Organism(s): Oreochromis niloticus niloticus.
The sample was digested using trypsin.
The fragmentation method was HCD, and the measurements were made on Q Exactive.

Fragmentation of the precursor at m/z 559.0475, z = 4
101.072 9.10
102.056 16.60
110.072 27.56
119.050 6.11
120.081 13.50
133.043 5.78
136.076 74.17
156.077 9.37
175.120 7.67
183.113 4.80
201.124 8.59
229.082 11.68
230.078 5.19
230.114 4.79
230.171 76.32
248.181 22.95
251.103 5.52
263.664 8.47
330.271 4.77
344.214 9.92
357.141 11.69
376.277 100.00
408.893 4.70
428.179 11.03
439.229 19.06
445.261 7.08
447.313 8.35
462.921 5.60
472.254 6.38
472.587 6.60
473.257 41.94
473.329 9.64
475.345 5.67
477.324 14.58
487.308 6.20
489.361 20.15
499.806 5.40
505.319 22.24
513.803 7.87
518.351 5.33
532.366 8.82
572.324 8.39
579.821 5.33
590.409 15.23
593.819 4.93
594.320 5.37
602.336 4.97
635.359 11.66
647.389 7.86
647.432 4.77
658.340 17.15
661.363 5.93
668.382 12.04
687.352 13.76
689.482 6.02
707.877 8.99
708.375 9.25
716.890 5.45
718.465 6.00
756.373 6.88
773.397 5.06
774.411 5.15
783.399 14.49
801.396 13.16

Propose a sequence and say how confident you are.
[+229.1629]-NEVDNYK[+229.1629]EDYEK[+229.1629]
Match probability: 99%
Could also be: none found

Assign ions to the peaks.
102.06 = Imm-E | 136.08 = Imm-Y | 230.08 = int(DN) | 230.17 = tag ion | 344.21 = b1 | 376.28 = y1 | 445.26 = a2 | 473.26 = b2 | 487.31 = y2-H2O | 505.32 = y2 | 572.32 = b3 | 602.34 = int(K[+229.1629]ED) | 635.36 = y6++ | 661.36 = b7++ | 668.38 = y3 | 687.35 = b4 | 708.38 = y7-NH3++ | 716.89 = y7++ | 773.40 = a5 | 801.40 = b5